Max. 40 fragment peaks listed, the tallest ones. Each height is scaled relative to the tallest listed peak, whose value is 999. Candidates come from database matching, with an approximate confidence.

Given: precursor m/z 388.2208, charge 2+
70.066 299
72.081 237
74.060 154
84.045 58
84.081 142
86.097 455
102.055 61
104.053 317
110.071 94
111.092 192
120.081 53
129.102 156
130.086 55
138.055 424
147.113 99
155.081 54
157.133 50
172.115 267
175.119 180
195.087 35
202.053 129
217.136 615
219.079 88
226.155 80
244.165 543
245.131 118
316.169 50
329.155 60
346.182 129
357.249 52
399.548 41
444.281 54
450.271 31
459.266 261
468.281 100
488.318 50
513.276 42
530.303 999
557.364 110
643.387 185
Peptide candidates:
* AM(ox)LSIPK 0.98
Modified residues: oxidation on M2
Ions assigned:
70.066 299 imm P
72.081 237 n/a
74.060 154 n/a
84.045 58 n/a
84.081 142 imm K-NH3
86.097 455 imm L/I
102.055 61 n/a
104.053 317 imm M
110.071 94 n/a
111.092 192 n/a
120.081 53 n/a
129.102 156 y1-H2O
130.086 55 y1-NH3
138.055 424 n/a
147.113 99 y1
155.081 54 b2-CH4SO
157.133 50 n/a
172.115 267 n/a
175.119 180 n/a
195.087 35 n/a
202.053 129 n/a
217.136 615 n/a
219.079 88 b2
226.155 80 y2-H2O
244.165 543 y2
245.131 118 n/a
316.169 50 n/a
329.155 60 n/a
346.182 129 n/a
357.249 52 y3
399.548 41 n/a
444.281 54 y4
450.271 31 n/a
459.266 261 n/a
468.281 100 b5-CH4SO
488.318 50 n/a
513.276 42 n/a
530.303 999 n/a
557.364 110 y5
643.387 185 n/a
Likely also present: MLALGNR, charge 2, m/z 387.72; its peaks: y1 = 175.119, b2 = 245.131, b3 = 316.169, y3 = 346.182, y4 = 459.266, y5 = 530.303, y6 = 643.387

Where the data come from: Taxonomy: Schistosoma mansoni. Conditions of this sample: material: esophageal fragment of adult worm; time: adult, 45 days after mouse infection. Digestion was done with trypsin. For these measurements the instrument was Q Exactive HF.